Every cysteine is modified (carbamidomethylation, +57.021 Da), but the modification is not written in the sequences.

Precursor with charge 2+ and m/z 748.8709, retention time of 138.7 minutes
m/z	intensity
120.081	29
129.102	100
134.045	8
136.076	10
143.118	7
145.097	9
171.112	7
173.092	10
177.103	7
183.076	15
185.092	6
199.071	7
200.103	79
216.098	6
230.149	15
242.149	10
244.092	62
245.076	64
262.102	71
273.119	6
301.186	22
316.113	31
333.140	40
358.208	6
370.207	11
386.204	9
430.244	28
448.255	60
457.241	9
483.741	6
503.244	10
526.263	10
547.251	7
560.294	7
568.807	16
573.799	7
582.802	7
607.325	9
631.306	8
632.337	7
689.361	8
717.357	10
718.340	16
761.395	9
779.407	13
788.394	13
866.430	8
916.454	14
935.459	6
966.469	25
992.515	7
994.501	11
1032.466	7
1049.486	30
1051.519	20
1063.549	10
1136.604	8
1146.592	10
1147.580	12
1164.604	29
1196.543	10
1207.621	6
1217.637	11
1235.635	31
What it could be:
1. ATKFPSFSQGLAQD: 0.99
Bond coverage: 11 of 13
Neutral mass: 1495.727 Da
Order not shown by the fragments: A1-T2, P5-S6
Fragment ions: 120.081 [imm. F] | 134.045 [y1] | 143.118 [internal GL-CO] | 145.097 [a2] | 171.112 [internal GL] | 173.092 [b2] | 185.092 [internal PS] | 200.103 [internal AQ] | 216.098 [internal SQ] | 230.149 [internal TK] | 242.149 [internal GLA] | 244.092 [y2-H2O] | 245.076 [y2-NH3] | 262.102 [y2] | 273.119 [internal SQG] | 301.186 [b3] | 316.113 [y3-NH3] | 333.140 [y3] | 370.207 [internal QGLA] | 386.204 [internal SQGL] | 430.244 [b4-H2O] | 448.255 [b4] | 503.244 [y5] | 526.263 [b10++] | 547.251 [internal PSFSQ] | 573.799 [b11-H2O++] | 582.802 [b11++] | 631.306 [y6] | 632.337 [b6] | 718.340 [y7] | 761.395 [b7-H2O] | 779.407 [b7] | 866.430 [b8] | 994.501 [b9] | 1032.466 [y10-NH3] | 1049.486 [y10] | 1051.519 [b10] | 1136.604 [a11] | 1146.592 [b11-H2O] | 1147.580 [b11-NH3] | 1164.604 [b11] | 1196.543 [y11] | 1217.637 [b12-H2O] | 1235.635 [b12]

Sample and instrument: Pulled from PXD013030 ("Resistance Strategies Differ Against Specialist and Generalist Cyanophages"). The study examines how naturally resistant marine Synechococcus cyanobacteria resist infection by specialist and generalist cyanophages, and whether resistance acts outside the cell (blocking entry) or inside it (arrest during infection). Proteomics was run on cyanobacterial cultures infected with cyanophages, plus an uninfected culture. The proteins were cleaved with trypsin. Measured on Q Exactive (HCD).